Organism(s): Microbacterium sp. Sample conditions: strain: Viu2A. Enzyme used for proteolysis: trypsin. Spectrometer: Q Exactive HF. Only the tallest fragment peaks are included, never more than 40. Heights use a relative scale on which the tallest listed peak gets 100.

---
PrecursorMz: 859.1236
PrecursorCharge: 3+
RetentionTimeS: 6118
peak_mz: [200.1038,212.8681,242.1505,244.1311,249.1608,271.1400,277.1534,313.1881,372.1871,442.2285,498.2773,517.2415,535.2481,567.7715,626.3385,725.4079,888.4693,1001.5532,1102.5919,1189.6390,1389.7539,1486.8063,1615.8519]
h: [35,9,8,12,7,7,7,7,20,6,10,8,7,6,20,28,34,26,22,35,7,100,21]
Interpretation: TAAQYIAAGIEPSLSTLYVQSHVR
Conf.: 99%
Modifications: none
Precursor error: +1.9 ppm
Bond coverage: 13 of 23
Residues the ladder does not order: T1-A3, I6-I10, S13-L14, S21-R24
Peak labels:
* 200.1038 = internal AQ
* 242.1505 = internal AGI
* 244.1311 = b3
* 249.1608 = internal YI-CO
* 271.1400 = internal AAQ
* 277.1534 = internal YI
* 313.1881 = internal IAAG
* 372.1871 = b4
* 498.2773 = y4
* 517.2415 = b5-H2O
* 535.2481 = b5
* 626.3385 = y5
* 725.4079 = y6
* 888.4693 = y7
* 1001.5532 = y8
* 1102.5919 = y9
* 1189.6390 = y10
* 1389.7539 = y12
* 1486.8063 = y13
* 1615.8519 = y14